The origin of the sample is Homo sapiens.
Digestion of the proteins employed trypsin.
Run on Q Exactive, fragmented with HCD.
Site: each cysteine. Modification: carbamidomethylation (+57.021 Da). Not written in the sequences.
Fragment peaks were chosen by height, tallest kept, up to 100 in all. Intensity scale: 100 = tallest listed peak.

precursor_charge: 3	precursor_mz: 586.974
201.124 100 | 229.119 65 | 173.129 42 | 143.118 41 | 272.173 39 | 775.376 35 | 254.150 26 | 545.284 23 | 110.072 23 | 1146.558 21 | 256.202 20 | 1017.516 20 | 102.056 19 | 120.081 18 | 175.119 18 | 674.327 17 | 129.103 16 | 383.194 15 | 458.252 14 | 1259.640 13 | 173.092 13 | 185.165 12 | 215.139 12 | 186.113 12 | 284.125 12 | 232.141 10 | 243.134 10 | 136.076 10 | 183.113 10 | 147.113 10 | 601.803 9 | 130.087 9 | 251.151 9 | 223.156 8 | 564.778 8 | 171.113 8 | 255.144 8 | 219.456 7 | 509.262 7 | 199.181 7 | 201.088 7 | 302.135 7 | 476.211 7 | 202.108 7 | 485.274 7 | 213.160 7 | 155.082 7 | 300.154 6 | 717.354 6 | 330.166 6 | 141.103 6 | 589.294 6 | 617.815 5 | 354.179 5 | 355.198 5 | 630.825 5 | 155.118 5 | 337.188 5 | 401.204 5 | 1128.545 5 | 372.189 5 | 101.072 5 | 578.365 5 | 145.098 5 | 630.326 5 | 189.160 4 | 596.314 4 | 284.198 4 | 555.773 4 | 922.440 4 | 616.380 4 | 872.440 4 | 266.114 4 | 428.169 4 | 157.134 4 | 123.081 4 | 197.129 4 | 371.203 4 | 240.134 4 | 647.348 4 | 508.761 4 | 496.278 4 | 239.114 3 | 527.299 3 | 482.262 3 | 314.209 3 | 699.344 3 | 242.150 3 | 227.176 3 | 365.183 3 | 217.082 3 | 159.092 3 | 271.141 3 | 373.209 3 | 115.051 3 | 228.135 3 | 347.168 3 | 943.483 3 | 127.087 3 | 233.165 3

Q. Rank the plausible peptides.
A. VEATVIEK(gg)TESWPR, secure

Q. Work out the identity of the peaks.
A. imm. E at 102.056, internal-AT-CO at 145.098, internal-AT-H2O at 155.082, imm. W at 159.092, internal-AT at 173.092, y1+ at 175.119, internal-VI-CO at 185.165, internal-EA at 201.088, a2+ at 201.124, internal-VI at 213.160, internal-IE-CO at 215.139, internal-ES at 217.082, b2+ at 229.119, internal-IE at 243.134, y2-NH3+ at 255.144, y2+ at 272.173, internal-EAT-H2O at 284.125, b3+ at 300.154, internal-EAT at 302.135, internal-TVI at 314.209, internal-EK(gg)-H2O at 354.179, internal-EK(gg) at 372.189, a4+ at 373.209, b4-H2O+ at 383.194, b4+ at 401.204, y3+ at 458.252, b5-H2O+ at 482.262, internal-IEK(gg) at 485.274, y7++ at 509.262, y4+ at 545.284, y8-H2O++ at 564.778, y9++ at 630.326, y9++ 13C at 630.825, y5+ at 674.327, y6+ at 775.376, y7+ at 1017.516, y8-H2O+ at 1128.545, y8+ at 1146.558, y9+ at 1259.640

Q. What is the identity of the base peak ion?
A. The ion at m/z 201.124 is a2+, corresponding to the first 2 residues (VE), charge 1+, minus CO.

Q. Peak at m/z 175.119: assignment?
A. The ion at m/z 175.119 is y1+, corresponding to the last residue (R), charge 1+.